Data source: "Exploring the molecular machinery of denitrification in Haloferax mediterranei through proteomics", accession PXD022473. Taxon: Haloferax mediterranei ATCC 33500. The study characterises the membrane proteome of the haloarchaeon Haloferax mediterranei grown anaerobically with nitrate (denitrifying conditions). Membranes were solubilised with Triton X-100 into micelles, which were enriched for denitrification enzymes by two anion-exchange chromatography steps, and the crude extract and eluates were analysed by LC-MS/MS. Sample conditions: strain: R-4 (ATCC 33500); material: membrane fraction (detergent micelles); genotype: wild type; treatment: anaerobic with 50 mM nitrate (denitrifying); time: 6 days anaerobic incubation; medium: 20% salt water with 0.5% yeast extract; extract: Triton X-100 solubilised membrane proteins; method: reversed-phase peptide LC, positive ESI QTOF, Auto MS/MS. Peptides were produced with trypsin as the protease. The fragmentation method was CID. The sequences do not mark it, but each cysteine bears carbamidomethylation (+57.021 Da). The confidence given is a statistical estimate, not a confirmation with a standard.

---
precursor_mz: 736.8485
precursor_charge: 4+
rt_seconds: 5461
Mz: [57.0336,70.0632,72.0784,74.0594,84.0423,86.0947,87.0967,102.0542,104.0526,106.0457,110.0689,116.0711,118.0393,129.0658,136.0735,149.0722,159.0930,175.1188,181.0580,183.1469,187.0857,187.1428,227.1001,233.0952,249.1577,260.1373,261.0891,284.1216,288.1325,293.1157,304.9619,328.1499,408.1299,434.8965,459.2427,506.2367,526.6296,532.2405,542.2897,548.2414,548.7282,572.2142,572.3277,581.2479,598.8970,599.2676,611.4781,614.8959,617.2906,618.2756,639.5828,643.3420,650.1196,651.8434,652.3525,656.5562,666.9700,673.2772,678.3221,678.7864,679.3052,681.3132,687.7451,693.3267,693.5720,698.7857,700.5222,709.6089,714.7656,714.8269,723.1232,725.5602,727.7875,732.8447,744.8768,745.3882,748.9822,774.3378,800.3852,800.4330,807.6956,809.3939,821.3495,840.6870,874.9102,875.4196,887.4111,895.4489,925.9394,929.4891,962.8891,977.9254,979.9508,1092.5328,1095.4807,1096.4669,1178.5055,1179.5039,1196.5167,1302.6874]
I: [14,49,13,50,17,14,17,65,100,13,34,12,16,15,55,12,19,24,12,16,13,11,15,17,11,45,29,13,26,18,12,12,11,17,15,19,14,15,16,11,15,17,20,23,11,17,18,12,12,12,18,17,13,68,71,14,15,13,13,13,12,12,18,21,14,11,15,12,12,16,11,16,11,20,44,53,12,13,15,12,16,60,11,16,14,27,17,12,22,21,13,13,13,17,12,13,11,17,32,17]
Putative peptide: TWVHPETDETMEGEPLYEDILFHR (99%)
Share of listed intensity explained: 52%
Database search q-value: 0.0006
Organism: Haloferax mediterranei
Neutral mass: 2943.365 Da
Order not fixed by the main ion series: T1-W2, V3-H4, P5-E9, G13-E14, P15-L16, D19-I20, F22-H23
Assigned peaks: immonium P = 70.06 | immonium V = 72.08 | a1 = 74.06 | immonium L/I = 86.09 | immonium E = 102.05 | immonium M = 104.05 | immonium H = 110.07 | immonium Y = 136.07 | immonium W = 159.09 | y1 = 175.12 | int PE = 227.10 | int TM = 233.10 | a2 = 260.14 | int ME = 261.09 | int GEP = 284.12 | b2 = 288.13 | int PET = 328.15 | y10+++ = 434.90 | y3 = 459.24 | b9++ = 548.24 | int PETDE = 572.21 | y4 = 572.33 | y15+++ = 617.29 | int PLYED = 618.28 | y10-NH3++ = 643.34 | y10++ = 651.84 | y12++ = 744.88 | y13-H2O++ = 800.39 | y6 = 800.43 | y20+++ = 807.70 | y13++ = 809.39 | y14++ = 874.91 | y14++ 13C = 875.42 | y7 = 929.49 | y8 = 1092.53 | b9 = 1095.48 | b10-H2O = 1178.51 | b10 = 1196.52 | y10 = 1302.69